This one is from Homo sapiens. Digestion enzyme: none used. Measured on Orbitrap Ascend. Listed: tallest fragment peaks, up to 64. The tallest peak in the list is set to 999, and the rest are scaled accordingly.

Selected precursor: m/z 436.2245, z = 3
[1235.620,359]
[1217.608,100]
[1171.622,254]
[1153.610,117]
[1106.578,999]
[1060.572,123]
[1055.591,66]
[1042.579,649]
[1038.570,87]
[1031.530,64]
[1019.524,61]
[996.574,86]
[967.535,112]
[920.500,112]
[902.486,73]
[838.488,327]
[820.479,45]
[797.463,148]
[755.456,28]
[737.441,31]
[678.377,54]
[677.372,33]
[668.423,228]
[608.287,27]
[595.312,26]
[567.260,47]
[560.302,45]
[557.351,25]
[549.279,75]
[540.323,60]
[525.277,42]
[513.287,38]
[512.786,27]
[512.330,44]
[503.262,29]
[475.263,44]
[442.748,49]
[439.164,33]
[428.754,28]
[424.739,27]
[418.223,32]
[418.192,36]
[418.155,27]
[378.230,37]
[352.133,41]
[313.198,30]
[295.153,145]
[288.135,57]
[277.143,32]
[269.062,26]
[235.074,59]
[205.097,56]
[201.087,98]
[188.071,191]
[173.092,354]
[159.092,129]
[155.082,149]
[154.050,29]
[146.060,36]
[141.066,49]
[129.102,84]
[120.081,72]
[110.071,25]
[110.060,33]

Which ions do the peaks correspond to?
159.092 -> immonium W; 173.092 -> a2; 201.087 -> b2; 205.097 -> y1; 288.135 -> y2-CH4SO; 313.198 -> int(GVR); 352.133 -> y2; 439.164 -> y3; 503.262 -> y4-CH4SO; 512.330 -> int(RNIK); 525.277 -> y8++; 567.260 -> y4; 1038.570 -> b10-CH4SO; 1042.579 -> y9-CH4SO; 1106.578 -> y9; 1171.622 -> y10-CH4SO; 1217.608 -> y10-H2O; 1235.620 -> y10

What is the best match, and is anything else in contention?
AEGVRNIKSM[+15.9949]W (99%)

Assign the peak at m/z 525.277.
The annotation at m/z 525.277 is y8++, which stands for the last 8 residues (VRNIKSMW), charge 2+.